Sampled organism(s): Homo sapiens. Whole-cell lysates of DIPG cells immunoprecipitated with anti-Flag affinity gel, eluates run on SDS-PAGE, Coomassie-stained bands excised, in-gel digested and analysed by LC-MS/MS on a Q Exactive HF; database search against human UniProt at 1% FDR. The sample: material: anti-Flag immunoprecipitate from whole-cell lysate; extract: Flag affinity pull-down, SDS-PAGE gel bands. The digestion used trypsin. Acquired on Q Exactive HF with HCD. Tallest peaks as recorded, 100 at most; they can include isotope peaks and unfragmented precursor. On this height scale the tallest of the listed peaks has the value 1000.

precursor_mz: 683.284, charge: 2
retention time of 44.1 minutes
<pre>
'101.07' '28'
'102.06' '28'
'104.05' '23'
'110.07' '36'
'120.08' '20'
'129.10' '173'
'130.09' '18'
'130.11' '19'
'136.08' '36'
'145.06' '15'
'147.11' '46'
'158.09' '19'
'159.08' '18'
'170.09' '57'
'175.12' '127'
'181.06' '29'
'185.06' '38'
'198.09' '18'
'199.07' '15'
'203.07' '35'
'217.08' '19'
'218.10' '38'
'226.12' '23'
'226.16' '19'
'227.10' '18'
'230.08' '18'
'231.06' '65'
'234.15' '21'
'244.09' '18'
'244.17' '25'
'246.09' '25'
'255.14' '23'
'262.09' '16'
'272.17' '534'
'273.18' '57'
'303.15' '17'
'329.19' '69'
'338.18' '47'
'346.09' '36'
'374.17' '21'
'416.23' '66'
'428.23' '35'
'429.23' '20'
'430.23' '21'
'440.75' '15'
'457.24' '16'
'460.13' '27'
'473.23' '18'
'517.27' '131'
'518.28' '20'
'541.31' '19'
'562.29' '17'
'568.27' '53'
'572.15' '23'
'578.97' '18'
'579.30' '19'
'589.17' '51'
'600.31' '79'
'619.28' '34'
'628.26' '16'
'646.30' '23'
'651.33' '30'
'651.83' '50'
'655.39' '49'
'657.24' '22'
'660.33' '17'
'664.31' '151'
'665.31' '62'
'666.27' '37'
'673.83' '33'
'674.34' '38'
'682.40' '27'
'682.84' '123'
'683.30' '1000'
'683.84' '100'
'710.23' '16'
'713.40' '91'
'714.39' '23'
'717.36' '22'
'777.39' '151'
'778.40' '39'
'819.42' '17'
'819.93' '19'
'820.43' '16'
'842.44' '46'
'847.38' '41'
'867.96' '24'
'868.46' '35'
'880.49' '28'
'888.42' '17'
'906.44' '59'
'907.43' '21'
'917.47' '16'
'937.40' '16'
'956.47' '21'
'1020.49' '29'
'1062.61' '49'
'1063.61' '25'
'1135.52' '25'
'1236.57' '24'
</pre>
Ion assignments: y1 (175.12), y2 (272.17), y3 (329.19), y4 (416.23), y5 (517.27), y6 (664.31), y7 (777.39), y8 (906.44), y9 (1020.49), b2 (231.06), b3 (346.09), b4 (460.13), b5 (589.17), y1-NH3 (158.09), y2-NH3 (255.14), y6-CH4SO (600.31), y6-H2O (646.30), y7-CH4SO (713.40), y8-CH4SO (842.44), y8-H2O (888.42), b5-NH3 (572.15), a2 (203.07), internal-SG (145.06), internal-DN (230.08), internal-NE (244.09), Imm-E (102.06), Imm-M (104.05), y2 iso1 (273.18), y5 iso1 (518.28), y6 iso1 (665.31), y7-CH4SO iso1 (714.39), y7 iso1 (778.40), y8 iso1 (907.43)
Leading candidate: DDDNELM[Oxidation]TSGPR
Conf.: secure, 99%
Mods: oxidation on M7
Share of listed intensity explained: 42%
Backbone bonds with an ion: 10 of 11
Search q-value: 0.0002
Taxon: Homo sapiens